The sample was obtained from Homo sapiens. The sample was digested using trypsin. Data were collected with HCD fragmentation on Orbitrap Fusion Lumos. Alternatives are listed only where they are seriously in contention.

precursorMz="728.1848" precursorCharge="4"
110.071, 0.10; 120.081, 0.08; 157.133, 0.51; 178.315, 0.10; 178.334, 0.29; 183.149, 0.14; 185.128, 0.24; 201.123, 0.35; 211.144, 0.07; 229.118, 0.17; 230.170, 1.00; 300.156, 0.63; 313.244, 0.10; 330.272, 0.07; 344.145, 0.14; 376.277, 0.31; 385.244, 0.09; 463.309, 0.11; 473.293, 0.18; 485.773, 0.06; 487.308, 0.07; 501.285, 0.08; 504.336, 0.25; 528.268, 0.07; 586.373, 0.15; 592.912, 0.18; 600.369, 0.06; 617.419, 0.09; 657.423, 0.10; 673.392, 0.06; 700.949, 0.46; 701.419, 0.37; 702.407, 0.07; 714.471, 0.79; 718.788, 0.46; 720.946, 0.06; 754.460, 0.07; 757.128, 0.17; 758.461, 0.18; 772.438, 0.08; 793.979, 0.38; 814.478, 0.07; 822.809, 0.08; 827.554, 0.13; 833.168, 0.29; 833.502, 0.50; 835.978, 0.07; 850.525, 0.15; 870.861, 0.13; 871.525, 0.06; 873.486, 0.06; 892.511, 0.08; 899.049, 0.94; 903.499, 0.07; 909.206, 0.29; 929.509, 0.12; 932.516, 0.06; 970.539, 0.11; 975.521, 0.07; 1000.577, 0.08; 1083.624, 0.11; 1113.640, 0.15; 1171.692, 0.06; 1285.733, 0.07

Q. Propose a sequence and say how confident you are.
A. ALDIDLDK(tmt)PLADSEK(tmt)LPIQK(tmt)
How sure: almost certain
Alternatives: none found

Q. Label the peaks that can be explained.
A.
* 230.170 = whole tag
* 899.049 = y12^2+
* 714.471 = y4
* 300.156 = b3
* 157.133 = a2
* 833.502 = y16^3+ 13C
* 700.949 = y8^2+
* 718.788 = y13^3+
* 793.979 = y10^2+
* 201.123 = LD-28 internal
* 376.277 = y1
* 909.206 = y18^3+
* 833.168 = y16^3+
* 504.336 = y2
* 185.128 = b2
* 758.461 = y9^2+
* 592.912 = y6^2+
* 473.293 = DK(tmt) internal
* 229.118 = LD internal
* 757.128 = y14^3+
* 850.525 = y11^2+
* 586.373 = LDK(tmt) internal
* 1113.640 = b8
* 344.145 = DID internal
* 183.149 = PL-28 internal
* 870.861 = y17^3+
* 827.554 = y5
* 617.419 = y3
* 487.308 = y2-17
* 211.144 = PL internal
* 528.268 = b5

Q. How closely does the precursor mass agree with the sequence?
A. Expected m/z 728.1846; deviation +0.3 ppm.

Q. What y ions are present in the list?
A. y1, y2, y3, y4, y5, y6, y8, y9, y10, y11, y12, y13, y14, y16, y17 and y18.

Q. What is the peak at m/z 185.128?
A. The ion at m/z 185.128 is b2, corresponding to the first 2 residues (AL), charge 1+.

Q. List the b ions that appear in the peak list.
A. b2, b3, b5 and b8.